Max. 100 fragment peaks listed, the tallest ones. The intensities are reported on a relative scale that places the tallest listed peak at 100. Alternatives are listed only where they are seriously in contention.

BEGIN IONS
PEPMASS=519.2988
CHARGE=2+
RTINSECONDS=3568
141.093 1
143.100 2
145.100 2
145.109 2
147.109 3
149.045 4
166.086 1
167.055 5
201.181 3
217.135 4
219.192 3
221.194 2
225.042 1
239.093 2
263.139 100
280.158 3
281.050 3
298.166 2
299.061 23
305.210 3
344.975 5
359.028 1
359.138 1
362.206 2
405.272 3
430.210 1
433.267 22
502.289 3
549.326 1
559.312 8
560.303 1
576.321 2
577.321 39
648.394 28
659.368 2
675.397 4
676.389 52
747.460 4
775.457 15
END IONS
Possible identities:
- [iTRAQ8plex]-QSGVVPF, highly likely, 95%
Chemical formula: C41[13C]7H76N11[15N]O13
Cleavages seen: 5 of 6
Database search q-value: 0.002
Source protein: Collagen alpha-3(VI) chain (COL6A3, P12111)
Order not fixed by the main ion series: S2-G3
Peak identities: 166.086 is y1, 263.139 is y2, 305.210 is intact tag, 362.206 is y3, 405.272 is a1, 433.267 is b1, 502.289 is b2-H2O, 549.326 is a3, 559.312 is b3-H2O, 577.321 is b3, 648.394 is a4, 659.368 is b4-NH3, 676.389 is b4, 747.460 is a5, 775.457 is b5

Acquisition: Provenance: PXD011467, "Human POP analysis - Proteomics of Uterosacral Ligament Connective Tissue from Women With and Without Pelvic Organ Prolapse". Sampled organism(s): Homo sapiens. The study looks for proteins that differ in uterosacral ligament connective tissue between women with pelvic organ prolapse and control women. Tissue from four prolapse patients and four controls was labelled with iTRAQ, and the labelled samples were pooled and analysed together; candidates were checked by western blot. Conditions of this sample: material: uterosacral ligament connective tissue. Protease for the digest: trypsin. Acquisition was done on Q Exactive.